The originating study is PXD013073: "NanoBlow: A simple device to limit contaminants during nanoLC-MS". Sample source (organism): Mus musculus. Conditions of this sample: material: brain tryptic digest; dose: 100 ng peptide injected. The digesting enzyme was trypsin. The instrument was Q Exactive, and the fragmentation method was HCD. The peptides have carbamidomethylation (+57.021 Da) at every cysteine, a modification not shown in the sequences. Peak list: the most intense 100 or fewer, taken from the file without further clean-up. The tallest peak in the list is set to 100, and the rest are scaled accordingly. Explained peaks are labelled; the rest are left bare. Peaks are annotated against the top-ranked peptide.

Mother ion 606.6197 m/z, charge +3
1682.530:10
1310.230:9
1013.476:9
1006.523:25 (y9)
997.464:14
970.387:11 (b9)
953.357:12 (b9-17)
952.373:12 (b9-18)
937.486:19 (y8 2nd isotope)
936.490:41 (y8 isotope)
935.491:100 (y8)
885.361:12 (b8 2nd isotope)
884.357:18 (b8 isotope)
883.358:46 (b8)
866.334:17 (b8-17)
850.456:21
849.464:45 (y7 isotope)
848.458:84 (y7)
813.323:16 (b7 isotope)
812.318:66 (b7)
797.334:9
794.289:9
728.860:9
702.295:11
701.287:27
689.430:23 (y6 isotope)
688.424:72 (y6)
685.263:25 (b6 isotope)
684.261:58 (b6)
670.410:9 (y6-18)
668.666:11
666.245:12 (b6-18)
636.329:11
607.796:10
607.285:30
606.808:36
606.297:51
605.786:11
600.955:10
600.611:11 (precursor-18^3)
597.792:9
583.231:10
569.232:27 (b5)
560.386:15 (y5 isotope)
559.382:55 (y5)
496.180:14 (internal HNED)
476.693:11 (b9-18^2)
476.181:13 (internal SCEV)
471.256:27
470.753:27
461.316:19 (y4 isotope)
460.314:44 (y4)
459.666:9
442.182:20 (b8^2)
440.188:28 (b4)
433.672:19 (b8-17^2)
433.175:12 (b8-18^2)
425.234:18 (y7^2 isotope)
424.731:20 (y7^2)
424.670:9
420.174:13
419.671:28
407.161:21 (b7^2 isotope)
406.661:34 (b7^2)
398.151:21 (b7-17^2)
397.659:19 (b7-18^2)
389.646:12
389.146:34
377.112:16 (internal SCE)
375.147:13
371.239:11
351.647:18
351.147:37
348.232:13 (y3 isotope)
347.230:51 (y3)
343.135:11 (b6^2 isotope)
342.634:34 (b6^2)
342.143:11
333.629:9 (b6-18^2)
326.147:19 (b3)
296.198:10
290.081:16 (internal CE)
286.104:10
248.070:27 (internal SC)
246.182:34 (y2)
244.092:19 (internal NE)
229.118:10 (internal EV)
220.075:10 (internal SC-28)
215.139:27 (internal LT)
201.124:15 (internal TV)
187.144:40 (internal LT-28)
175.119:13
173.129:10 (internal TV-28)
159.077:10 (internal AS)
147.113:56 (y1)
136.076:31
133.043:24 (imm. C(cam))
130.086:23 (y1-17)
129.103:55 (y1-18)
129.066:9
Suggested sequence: STHNEDQASCEVLTVK
Confidence in the match: 99%
Alternative assignments: n/a
PTMs: only the fixed ones; Monoisotopic mass: 1816.8261 Da; Explained intensity: 72%; Precursor neutral mass: 1816.837 Da; Order taken from the database: S1-H3